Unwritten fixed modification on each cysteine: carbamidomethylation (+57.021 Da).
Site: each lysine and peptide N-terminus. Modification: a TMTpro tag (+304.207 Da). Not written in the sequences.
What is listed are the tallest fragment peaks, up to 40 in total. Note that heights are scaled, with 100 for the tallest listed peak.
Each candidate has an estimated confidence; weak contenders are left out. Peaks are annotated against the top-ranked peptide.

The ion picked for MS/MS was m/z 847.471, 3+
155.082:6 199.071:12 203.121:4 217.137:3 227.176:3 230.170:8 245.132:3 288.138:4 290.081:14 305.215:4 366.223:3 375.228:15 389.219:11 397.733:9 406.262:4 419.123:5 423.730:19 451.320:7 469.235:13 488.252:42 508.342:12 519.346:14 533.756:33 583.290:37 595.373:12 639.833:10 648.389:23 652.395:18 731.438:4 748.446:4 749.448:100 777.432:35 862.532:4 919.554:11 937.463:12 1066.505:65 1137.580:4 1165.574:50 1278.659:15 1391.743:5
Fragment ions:
749.448  y5
1066.505  b6
1165.574  b7
777.432  b4
648.389  b3
652.395  y4
1278.659  b8
375.228  y5++
290.081  internal EC
519.346  b2
508.342  y2
937.463  b5
595.373  y3
919.554  y7
451.320  y1
155.082  internal PG
1391.743  b9
419.123  internal EEC
305.215  whole tag
406.262  b1
288.138  internal MVG
862.532  y6
731.438  y5-H2O
1137.580  a7
245.132  internal LM
366.223  y5-H2O++
217.137  internal LM-CO
227.176  internal IL
Potential peptides:
- TIEECEVILMVGLPGSGK - 0.99
Modifications: only the fixed ones
Theoretical neutral mass: 2539.3887 Da
From protein: Heterogeneous nuclear ribonucleoprotein U-like protein 2 (HNRNPUL2, Q1KMD3)
Location: 448-465

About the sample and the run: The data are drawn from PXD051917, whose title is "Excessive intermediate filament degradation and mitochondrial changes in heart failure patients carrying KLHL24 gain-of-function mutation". This sample is of Homo sapiens origin. Enzyme used for proteolysis: trypsin. Instrument: Orbitrap Exploris 480 (fragmentation by HCD).